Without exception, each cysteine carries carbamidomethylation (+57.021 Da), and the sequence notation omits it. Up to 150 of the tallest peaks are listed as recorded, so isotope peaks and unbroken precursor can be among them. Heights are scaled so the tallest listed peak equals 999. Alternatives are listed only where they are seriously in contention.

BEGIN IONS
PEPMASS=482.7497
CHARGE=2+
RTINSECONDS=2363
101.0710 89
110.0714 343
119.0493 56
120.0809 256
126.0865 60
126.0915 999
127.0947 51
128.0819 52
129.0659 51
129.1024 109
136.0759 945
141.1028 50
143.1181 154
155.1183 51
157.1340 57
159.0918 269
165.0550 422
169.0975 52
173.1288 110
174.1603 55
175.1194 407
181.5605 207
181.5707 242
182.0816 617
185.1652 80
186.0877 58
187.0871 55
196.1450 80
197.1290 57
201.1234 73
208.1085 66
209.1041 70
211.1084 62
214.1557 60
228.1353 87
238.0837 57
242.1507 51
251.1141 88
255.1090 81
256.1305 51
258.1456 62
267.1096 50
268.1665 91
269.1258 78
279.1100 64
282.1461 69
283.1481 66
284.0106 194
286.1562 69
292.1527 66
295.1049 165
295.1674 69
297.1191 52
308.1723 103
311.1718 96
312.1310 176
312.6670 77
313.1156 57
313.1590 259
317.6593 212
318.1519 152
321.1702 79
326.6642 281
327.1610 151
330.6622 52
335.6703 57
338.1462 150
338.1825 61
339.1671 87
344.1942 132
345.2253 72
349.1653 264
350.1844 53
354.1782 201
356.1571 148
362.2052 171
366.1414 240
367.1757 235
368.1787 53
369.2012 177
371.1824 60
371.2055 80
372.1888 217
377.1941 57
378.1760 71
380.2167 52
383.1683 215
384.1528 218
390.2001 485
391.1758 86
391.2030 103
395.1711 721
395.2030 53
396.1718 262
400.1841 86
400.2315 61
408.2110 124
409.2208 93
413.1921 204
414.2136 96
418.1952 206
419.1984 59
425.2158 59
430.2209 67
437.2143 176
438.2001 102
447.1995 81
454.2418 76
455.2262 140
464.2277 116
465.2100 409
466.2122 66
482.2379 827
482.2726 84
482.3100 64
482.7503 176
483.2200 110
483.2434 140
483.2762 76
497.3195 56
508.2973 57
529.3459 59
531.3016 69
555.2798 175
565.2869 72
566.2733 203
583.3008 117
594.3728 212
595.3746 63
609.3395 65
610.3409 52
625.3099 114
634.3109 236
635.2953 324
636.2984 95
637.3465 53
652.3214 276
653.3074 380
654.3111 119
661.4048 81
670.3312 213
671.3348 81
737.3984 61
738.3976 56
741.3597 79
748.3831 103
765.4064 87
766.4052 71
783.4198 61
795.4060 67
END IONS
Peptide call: QFHK(+42.01)SLY, 95%
Modified residues: acetylation on K4
Calculated monoisotopic mass: 963.4814 Da
Precursor error: +3.6 ppm
Explained intensity: 29%
Bonds covered: 4 of 6
Protein's organism: Saccharomyces cerevisiae
Precursor neutral mass: 963.485 Da
Order not shown by the fragments: Q1-H3
Ion assignments: 101.0710 is a1, 110.0714 is imm. H, 120.0809 is imm. F, 126.0915 is imm. K(ac)-NH3, 127.0947 is imm. K(ac)-NH3 isotope, 136.0759 is imm. Y, 143.1181 is imm. K(ac), 182.0816 is y1, 292.1527 is b4^2, 295.1674 is y2, 326.6642 is b5-H2O^2, 327.1610 is b5-NH3^2, 335.6703 is b5^2, 377.1941 is internal HK(+42.01)S-H2O, 395.2030 is internal HK(+42.01)S, 413.1921 is b3, 482.7503 is parent^2, 565.2869 is b4-H2O, 566.2733 is b4-NH3, 583.3008 is b4, 652.3214 is b5-H2O, 653.3074 is b5-NH3, 654.3111 is b5-NH3 isotope, 670.3312 is b5, 671.3348 is b5 isotope, 765.4064 is b6-H2O, 766.4052 is b6-H2O isotope, 783.4198 is b6

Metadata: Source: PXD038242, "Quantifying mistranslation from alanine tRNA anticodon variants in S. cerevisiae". The sample was taken from Saccharomyces cerevisiae. Proteins were digested with trypsin. MS2 spectra: HCD, acquired on Orbitrap Eclipse.